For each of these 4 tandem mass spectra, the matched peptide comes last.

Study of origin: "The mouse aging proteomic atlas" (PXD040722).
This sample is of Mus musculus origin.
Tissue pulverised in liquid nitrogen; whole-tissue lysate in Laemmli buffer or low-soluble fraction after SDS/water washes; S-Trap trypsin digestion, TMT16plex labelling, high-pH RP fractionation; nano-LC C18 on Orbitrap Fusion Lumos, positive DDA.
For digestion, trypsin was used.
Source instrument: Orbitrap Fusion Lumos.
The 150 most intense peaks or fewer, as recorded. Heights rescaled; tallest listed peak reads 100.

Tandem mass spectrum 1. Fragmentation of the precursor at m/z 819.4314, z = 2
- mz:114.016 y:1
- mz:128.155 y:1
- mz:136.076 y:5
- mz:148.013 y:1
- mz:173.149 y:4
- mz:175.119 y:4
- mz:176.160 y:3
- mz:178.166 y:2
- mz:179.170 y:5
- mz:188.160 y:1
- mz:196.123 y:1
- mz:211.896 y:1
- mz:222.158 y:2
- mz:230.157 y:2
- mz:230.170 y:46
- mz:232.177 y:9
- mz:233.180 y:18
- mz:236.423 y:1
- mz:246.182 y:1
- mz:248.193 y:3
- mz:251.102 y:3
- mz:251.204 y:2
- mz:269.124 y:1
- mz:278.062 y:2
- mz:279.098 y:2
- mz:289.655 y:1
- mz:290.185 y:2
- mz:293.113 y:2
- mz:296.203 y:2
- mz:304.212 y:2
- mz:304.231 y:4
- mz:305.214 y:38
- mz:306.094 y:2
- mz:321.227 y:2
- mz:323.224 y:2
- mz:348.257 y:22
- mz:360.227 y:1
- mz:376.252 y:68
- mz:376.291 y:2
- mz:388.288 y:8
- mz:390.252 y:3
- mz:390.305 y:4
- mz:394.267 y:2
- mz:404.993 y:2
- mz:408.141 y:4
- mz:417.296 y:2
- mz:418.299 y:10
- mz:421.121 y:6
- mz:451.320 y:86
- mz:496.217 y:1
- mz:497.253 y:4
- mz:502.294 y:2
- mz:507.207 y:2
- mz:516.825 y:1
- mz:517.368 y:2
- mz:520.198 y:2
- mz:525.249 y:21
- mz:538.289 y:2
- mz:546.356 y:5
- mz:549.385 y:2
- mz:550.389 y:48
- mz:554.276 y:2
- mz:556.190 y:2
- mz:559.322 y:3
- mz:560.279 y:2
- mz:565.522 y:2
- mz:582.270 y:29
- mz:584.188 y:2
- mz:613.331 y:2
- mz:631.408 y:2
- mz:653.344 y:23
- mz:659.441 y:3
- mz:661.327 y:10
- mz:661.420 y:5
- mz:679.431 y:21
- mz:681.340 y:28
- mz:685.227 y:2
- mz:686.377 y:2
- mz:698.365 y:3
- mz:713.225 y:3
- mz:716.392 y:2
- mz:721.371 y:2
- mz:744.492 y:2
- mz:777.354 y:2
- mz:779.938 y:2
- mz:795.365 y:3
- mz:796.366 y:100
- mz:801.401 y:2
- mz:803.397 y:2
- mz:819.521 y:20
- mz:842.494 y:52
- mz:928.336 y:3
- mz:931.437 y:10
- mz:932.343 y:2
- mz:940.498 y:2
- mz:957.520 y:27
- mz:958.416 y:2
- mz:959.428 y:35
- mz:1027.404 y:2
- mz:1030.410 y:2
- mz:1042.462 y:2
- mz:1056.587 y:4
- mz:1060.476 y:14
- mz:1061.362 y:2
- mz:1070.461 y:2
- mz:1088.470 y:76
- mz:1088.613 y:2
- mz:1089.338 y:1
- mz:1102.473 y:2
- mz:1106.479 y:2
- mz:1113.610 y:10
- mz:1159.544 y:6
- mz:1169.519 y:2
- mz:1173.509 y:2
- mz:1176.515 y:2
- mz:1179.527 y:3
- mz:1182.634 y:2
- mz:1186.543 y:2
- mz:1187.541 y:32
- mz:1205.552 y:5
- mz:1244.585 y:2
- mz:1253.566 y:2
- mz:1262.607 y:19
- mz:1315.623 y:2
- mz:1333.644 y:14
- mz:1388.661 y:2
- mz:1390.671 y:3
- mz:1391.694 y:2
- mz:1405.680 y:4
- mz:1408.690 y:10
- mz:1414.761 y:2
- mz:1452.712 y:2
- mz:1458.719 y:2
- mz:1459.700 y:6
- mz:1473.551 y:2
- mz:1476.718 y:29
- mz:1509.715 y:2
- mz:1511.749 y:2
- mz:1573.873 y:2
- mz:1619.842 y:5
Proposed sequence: [+304.2071]-AC[+45.9877]GVDYEVK[+304.2071]
Match confidence: 0.90
Observed mass: 1636.848 Da
Peaks accounted for: 136.076 -> Imm-Y; 251.102 -> internal-DY-CO; 279.098 -> internal-DY; 293.113 -> internal-YE; 305.214 -> intact tag; 306.094 -> internal-C[+45.9877]GV; 348.257 -> a1; 376.252 -> b1; 408.141 -> internal-DYE; 421.121 -> internal-C[+45.9877]GVD; 451.320 -> y1; 497.253 -> a2; 507.207 -> internal-VDYE; 525.249 -> b2; 550.389 -> y2; 554.276 -> a3; 582.270 -> b3; 653.344 -> a4; 661.420 -> y3-H2O; 679.431 -> y3; 681.340 -> b4; 796.366 -> b5; 842.494 -> y4; 931.437 -> a6; 940.498 -> y5-NH3; 957.520 -> y5; 959.428 -> b6; 1056.587 -> y6; 1060.476 -> a7; 1070.461 -> b7-H2O; 1088.470 -> b7; 1113.610 -> y7; 1159.544 -> a8; 1169.519 -> b8-H2O; 1187.541 -> b8; 1262.607 -> y8

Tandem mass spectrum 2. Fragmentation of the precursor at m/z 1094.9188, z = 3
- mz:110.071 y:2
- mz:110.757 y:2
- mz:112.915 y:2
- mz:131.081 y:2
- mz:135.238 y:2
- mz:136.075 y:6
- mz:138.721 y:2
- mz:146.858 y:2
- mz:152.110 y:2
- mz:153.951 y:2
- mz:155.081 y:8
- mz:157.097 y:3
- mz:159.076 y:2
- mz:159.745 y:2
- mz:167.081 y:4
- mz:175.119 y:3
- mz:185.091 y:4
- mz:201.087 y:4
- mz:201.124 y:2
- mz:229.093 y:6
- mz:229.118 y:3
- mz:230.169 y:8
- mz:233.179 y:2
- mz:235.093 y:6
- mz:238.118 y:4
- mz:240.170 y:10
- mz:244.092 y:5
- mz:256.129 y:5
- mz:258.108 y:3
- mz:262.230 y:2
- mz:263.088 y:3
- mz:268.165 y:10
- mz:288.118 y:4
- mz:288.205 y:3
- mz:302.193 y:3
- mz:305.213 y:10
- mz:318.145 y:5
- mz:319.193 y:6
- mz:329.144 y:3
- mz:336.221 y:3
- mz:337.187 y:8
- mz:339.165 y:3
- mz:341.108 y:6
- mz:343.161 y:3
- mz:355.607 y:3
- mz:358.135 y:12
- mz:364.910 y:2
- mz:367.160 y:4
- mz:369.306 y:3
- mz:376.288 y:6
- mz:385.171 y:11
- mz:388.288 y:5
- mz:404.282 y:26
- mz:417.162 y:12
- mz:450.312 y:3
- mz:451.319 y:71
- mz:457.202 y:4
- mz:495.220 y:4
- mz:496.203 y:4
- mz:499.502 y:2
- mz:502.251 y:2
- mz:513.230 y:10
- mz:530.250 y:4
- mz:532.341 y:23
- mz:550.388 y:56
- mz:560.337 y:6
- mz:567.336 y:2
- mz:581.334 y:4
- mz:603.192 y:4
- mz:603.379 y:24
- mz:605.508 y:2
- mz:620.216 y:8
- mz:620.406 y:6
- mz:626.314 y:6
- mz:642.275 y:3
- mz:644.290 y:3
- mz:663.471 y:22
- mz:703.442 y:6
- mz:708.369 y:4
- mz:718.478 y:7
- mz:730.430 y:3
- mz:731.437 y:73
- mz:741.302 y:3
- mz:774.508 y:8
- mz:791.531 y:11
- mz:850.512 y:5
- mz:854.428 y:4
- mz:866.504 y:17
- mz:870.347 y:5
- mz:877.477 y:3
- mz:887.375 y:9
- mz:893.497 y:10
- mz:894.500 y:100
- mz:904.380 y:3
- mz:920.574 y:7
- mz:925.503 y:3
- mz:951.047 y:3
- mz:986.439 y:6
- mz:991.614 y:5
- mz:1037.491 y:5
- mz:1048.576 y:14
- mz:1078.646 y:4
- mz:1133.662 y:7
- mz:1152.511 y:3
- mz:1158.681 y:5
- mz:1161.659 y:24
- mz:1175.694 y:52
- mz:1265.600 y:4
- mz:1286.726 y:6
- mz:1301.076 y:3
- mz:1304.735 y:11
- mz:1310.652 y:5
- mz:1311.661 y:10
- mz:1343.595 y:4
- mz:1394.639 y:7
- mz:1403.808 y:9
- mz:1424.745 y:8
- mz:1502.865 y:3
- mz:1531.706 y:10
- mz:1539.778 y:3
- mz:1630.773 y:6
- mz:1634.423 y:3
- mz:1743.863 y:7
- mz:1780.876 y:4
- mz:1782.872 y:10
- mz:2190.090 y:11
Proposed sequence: [+304.2071]-VQAQYPGIC[+45.9877]INNEVVEPSAEQIVK[+304.2071]
Match confidence: 0.90
Observed mass: 3281.735 Da
Peaks accounted for: 131.081 -> internal-SA-CO; 136.075 -> Imm-Y; 155.081 -> internal-PG; 157.097 -> internal-PS-CO; 159.076 -> internal-SA; 167.081 -> internal-PS-H2O; 185.091 -> internal-PS; 201.087 -> internal-AE; 201.124 -> internal-EV-CO; 229.093 -> internal-NN; 229.118 -> internal-EV; 235.093 -> internal-IC[+45.9877]-CO; 238.118 -> internal-PSA-H2O; 244.092 -> internal-NE; 256.129 -> internal-PSA; 258.108 -> internal-EQ; 263.088 -> internal-IC[+45.9877]; 268.165 -> internal-PGI; 288.118 -> internal-SAE; 305.213 -> intact tag; 318.145 -> internal-YPG; 329.144 -> internal-AEQ; 343.161 -> internal-NEV; 358.135 -> internal-NNE; 376.288 -> a1; 385.171 -> internal-EPSA; 404.282 -> b1; 417.162 -> internal-PGIC[+45.9877]; 451.319 -> y1; 457.202 -> internal-NNEV; 513.230 -> internal-PSAEQ; 530.250 -> internal-PGIC[+45.9877]I; 532.341 -> b2; 550.388 -> y2; 603.379 -> b3; 626.314 -> internal-PSAEQI; 644.290 -> internal-PGIC[+45.9877]IN; 663.471 -> y3; 703.442 -> a4; 731.437 -> b4; 774.508 -> y4-NH3; 791.531 -> y4; 866.504 -> a5; 877.477 -> b5-NH3; 894.500 -> b5; 920.574 -> y5; 991.614 -> y6; 1048.576 -> b7; 1078.646 -> y7; 1133.662 -> a8; 1161.659 -> b8; 1175.694 -> y8; 1286.726 -> y9-H2O; 1304.735 -> y9; 1310.652 -> b9; 1403.808 -> y10; 1502.865 -> y11; 1780.876 -> b13

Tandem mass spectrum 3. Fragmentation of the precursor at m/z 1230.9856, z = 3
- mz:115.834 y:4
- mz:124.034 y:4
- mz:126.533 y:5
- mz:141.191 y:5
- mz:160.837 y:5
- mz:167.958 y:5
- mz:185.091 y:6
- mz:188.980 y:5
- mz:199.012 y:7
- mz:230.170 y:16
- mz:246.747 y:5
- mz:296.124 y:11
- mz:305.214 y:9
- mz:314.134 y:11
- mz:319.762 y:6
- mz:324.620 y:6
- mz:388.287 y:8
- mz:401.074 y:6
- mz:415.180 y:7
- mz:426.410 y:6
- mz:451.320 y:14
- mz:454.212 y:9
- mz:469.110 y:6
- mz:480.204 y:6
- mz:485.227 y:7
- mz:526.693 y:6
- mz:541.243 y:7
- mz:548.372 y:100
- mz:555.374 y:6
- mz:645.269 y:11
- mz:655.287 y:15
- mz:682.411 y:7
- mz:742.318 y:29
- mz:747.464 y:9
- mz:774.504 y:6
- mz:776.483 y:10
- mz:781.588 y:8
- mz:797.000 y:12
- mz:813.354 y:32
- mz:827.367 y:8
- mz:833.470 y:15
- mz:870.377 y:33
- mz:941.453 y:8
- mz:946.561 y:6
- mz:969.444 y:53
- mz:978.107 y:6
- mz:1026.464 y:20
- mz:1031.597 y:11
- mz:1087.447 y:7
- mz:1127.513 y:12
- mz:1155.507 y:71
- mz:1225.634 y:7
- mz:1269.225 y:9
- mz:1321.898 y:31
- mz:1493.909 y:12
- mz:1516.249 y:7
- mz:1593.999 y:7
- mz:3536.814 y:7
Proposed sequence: [+304.2071]-C[+45.9877]SNSAGVGEPSETTEVTVVGDK[+304.2071]LDIPK[+304.2071]
Match confidence: 0.90
Observed mass: 3689.935 Da
Peaks accounted for: 185.091 -> internal-PS; 296.124 -> internal-EPS-H2O; 305.214 -> intact tag; 314.134 -> internal-EPS; 415.180 -> internal-PSET; 451.320 -> y1; 454.212 -> b1; 541.243 -> b2; 548.372 -> y2; 645.269 -> internal-PSETTE; 655.287 -> b3; 742.318 -> b4; 747.464 -> y8²⁺; 774.504 -> internal-K[+304.2071]LDI; 776.483 -> y4; 797.000 -> y9²⁺; 813.354 -> b5; 870.377 -> b6; 941.453 -> a7; 969.444 -> b7; 1026.464 -> b8; 1127.513 -> a9; 1155.507 -> b9; 1493.909 -> y8

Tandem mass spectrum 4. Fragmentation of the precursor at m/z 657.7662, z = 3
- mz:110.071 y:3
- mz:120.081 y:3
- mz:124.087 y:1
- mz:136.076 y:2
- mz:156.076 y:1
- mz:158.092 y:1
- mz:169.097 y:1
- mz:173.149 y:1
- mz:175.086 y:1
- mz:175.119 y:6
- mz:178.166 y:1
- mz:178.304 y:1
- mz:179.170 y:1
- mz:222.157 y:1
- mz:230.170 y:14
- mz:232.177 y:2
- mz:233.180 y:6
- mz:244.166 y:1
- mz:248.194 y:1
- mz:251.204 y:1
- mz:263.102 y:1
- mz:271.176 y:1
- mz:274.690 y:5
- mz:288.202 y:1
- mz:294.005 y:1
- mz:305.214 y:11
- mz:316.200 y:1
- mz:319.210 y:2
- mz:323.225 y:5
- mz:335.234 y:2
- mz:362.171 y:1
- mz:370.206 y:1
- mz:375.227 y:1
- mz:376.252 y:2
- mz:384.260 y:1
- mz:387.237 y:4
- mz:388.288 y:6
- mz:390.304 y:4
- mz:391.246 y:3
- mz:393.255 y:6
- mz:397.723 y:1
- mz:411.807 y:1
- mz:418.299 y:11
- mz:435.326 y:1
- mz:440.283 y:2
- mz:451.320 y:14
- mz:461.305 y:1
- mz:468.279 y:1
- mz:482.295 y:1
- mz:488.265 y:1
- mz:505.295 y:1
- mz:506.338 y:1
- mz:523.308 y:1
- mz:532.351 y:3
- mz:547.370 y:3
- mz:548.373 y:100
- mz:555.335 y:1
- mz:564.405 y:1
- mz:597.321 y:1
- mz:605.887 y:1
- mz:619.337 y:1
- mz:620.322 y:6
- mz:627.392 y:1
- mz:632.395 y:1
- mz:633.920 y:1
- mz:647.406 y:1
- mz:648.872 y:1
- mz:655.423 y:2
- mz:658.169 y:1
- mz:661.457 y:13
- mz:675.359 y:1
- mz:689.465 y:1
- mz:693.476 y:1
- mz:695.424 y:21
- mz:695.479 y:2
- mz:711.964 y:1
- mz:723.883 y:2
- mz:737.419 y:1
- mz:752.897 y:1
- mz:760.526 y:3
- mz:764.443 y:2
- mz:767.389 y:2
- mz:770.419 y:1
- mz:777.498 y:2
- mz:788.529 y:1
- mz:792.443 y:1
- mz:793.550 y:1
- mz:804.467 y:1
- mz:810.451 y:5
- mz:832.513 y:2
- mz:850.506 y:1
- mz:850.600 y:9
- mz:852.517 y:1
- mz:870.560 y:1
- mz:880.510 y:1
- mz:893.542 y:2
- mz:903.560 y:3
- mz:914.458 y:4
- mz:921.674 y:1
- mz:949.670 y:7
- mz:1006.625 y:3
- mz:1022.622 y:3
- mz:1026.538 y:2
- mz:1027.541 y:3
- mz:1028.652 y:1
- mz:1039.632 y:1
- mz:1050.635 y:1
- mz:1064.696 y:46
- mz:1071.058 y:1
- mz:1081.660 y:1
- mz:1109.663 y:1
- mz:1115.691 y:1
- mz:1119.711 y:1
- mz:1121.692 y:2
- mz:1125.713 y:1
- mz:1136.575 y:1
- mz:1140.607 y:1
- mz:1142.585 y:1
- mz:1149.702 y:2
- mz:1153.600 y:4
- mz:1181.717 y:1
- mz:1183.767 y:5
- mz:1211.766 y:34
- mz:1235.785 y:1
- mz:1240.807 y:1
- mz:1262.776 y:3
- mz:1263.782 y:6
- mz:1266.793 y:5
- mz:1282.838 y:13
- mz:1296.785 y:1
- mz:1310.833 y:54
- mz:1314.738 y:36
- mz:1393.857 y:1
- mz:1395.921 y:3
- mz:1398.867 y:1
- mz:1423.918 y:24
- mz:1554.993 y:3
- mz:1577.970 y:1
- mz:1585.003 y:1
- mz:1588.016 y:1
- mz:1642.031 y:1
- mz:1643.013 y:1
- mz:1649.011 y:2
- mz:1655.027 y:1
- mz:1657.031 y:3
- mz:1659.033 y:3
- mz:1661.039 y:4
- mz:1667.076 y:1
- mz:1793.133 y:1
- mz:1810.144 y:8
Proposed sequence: [TMTpro]-IK[TMTpro]VDFVIPK[TMTpro]
Match confidence: 0.99
PTMs: a TMTpro tag on the N-terminus, a TMTpro tag on K2 and a TMTpro tag on K9 | Observed mass: 1970.277 Da
Peaks accounted for: 120.081 -> Imm-F; 263.102 -> internal-DF; 274.690 -> y2²⁺; 305.214 -> intact tag; 362.171 -> internal-VDF; 390.304 -> a1; 418.299 -> b1; 451.320 -> y1; 548.373 -> y2; 647.406 -> b6-NH3²⁺; 661.457 -> y3; 760.526 -> y4; 777.498 -> y8²⁺; 850.600 -> b2; 921.674 -> a3; 949.670 -> b3; 1022.622 -> y6; 1064.696 -> b4; 1121.692 -> y7; 1183.767 -> a5; 1211.766 -> b5; 1282.838 -> a6; 1310.833 -> b6; 1395.921 -> a7; 1423.918 -> b7